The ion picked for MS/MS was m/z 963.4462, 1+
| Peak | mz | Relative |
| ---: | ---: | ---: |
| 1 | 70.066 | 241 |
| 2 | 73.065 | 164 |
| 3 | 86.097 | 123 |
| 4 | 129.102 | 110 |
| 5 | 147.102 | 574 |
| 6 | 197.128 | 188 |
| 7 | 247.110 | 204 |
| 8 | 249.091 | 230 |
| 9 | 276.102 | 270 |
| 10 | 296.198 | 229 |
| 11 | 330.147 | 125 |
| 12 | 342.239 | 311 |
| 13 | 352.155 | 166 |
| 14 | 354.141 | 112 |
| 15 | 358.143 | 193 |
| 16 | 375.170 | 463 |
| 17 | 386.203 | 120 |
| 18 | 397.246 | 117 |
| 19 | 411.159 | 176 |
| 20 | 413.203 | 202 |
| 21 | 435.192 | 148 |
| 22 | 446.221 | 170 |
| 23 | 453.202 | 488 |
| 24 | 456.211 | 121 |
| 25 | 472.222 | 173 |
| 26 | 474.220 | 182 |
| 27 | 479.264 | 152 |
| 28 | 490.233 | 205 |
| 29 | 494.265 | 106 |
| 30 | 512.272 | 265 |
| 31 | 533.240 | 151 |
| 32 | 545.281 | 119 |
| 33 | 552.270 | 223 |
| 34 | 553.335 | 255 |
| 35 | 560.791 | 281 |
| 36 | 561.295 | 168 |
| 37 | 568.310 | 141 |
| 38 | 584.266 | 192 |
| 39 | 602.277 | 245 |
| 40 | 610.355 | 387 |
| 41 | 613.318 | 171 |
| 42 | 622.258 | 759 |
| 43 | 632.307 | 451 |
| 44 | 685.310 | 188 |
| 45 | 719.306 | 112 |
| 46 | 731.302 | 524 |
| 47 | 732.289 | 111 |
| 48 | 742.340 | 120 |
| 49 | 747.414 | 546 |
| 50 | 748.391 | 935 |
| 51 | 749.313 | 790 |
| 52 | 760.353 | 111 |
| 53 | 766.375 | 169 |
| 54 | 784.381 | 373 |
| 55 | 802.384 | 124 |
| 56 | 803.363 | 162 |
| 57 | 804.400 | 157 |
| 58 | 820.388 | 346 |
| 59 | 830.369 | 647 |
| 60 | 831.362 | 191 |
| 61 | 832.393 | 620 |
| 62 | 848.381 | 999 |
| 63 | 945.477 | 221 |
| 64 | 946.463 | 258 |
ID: SESGIQM[+15.9949]VP
Reliability: confident
Modified residues: oxidation on M7 | Molecular formula: C39H66N10O16S | Monoisotopic mass: 962.4379 Da | Mass error: +1.1 ppm | Share of listed intensity explained: 38% | Bond coverage: 4 of 8 | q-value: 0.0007 | Organism: Homo sapiens | Neutral mass: 962.439 Da | Residues whose order the peaks leave open: S1-I5
Peak annotations:
- y4, 490.233
- b5, 474.220
- b6, 602.277
- b7, 749.313
- b8, 848.381
- y2-H2O, 197.128
- y4-H2O, 472.222
- b5-H2O, 456.211
- b6-H2O, 584.266
- b7-CH4SO, 685.310
- b7-H2O, 731.302
- b7-NH3, 732.289
- b8-CH4SO, 784.381
- b8-H2O, 830.369
- b8-NH3, 831.362
- a5, 446.221
- a8, 820.388
- int QM[+15.9949]V, 375.170
- int SGIQ, 386.203
- P immonium, 70.066
- L/I immonium, 86.097
Probably mixed in: SEHGPNPIL/1 at m/z 963.50, with y3 342.239, b3 354.141, b4 411.159, y5 553.335, y6 610.355, b6 622.258, b7 719.306, y7 747.414, b8 832.393

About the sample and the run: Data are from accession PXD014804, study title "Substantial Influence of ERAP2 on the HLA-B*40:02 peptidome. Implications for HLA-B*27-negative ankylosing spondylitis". The sample derives from Homo sapiens. Experimental condition: strain: HMy2.C1R transfected with HLA-B*40:02; material: B lymphoblastoid cells; extract: HLA class I-bound peptides (W6/32 immunoaffinity, acid elution). Protease: none. Measured on Q Exactive (HCD).